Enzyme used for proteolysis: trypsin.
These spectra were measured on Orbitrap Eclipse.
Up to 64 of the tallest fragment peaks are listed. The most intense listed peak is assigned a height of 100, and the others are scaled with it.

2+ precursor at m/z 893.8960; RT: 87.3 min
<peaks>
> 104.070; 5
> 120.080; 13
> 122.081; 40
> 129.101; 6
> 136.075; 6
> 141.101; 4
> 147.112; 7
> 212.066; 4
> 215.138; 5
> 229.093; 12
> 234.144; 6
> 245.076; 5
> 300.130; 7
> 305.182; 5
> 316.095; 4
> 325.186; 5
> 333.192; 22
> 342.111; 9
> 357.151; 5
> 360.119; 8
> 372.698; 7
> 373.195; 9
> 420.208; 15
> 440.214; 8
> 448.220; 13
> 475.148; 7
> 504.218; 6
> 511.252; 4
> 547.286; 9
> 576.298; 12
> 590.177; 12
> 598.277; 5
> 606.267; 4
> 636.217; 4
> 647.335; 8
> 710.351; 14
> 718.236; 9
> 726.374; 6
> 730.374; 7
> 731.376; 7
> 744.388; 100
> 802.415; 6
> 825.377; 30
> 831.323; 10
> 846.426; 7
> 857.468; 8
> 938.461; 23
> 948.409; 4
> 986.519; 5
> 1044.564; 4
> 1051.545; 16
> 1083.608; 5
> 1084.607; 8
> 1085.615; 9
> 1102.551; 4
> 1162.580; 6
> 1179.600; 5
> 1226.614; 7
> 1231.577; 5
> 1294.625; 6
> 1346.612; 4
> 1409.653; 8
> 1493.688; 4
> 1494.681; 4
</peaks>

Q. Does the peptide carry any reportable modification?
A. Yes. Present: oxidation on M3.

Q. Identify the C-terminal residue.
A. Lysine, symbol K.

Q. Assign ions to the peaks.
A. y(1) (147.112), y(2) (333.192), y(3) (448.220), y(4) (547.286), y(5) (710.351), y(6) (825.377), y(7) (938.461), y(8) (1051.545), y(9) (1179.600), y(10) (1294.625), y(11) (1409.653), y(1)-H2O (129.101), y(9)-NH3 (1162.580), b(3)-H2O (360.119), b(4)-H2O (475.148), b(5)-H2O (590.177), b(6)-H2O (718.236), b(7)-H2O (831.323), immonium Y (136.075)

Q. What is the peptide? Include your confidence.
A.
  ETM(ox)DDQLIDYVDWK (very high, 99%)

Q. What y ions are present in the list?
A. y1, y2, y3, y4, y5, y6, y7, y8, y9, y10 and y11.